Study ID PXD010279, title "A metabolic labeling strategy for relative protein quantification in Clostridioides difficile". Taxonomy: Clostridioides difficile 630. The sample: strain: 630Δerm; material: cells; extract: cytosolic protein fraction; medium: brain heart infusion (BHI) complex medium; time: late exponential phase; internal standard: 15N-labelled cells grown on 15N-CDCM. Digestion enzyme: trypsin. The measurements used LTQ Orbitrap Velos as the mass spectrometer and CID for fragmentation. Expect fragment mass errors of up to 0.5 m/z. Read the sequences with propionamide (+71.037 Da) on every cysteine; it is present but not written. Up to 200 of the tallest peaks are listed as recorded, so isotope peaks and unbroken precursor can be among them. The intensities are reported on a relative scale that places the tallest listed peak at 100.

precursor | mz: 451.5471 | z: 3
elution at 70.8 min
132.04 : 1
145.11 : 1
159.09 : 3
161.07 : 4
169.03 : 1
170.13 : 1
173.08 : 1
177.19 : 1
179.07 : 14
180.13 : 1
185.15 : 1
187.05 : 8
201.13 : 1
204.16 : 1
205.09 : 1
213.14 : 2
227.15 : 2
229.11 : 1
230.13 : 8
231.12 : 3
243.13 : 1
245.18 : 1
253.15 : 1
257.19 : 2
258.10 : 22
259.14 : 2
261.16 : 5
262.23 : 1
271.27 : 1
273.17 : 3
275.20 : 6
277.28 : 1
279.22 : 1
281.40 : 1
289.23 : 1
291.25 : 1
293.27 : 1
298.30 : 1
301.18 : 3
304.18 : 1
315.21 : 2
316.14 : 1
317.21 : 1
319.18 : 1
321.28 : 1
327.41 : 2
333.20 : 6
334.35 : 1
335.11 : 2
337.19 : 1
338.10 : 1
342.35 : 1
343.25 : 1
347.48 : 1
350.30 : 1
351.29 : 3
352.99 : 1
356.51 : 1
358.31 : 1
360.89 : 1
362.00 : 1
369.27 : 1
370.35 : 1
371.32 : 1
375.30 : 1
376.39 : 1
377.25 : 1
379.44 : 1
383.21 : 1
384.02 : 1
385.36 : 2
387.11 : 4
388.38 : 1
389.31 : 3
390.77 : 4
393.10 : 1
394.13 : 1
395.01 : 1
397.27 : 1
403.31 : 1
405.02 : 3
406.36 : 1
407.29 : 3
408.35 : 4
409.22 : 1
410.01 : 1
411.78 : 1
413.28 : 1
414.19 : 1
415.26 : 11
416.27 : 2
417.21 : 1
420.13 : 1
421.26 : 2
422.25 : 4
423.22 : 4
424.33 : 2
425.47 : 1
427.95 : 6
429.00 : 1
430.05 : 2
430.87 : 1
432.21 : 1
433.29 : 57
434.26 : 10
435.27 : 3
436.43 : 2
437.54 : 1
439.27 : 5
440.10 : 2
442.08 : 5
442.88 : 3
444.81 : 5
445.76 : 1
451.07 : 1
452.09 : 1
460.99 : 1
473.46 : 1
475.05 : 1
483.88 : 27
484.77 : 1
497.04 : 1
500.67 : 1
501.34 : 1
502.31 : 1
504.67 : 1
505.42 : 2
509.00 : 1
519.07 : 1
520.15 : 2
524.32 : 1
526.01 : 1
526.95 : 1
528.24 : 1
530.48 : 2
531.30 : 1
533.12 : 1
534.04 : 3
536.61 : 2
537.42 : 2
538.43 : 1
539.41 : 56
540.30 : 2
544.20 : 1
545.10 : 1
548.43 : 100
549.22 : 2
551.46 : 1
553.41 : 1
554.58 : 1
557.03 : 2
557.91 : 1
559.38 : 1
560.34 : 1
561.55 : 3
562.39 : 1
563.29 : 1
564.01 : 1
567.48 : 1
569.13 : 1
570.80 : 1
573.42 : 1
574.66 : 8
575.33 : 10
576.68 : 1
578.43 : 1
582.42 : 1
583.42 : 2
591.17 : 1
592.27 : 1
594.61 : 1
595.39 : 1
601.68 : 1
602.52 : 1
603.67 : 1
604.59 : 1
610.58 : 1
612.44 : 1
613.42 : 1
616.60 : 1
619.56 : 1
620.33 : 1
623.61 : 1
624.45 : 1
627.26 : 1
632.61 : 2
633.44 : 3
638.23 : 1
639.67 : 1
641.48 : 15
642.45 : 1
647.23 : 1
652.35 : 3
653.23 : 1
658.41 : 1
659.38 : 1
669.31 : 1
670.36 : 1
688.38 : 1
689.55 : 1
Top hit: AWEWKDEFGGK, secure
Elemental formula: C64H85N15O18
Calculated monoisotopic mass: 1351.6197 Da
Bonds covered: 8 of 10
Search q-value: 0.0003
Protein: Valine--tRNA ligase (valS, Q180A1)
Residues: 119-129
Organism: Clostridioides difficile
Order taken from the database: D6-E7, G10-K11
Peak assignments:
y3 261.16
y4 408.35
y6 652.35
y7(2+) 390.77
y8(2+) 483.88
y9(2+) 548.43
y10(2+) 641.48
b2 258.10
b3 387.11
b9(2+) 575.33
y2-NH3 187.05
y9-H2O(2+) 539.41
a2 230.13
imm(W) 159.09
y4 13C 409.22
y6 13C 653.23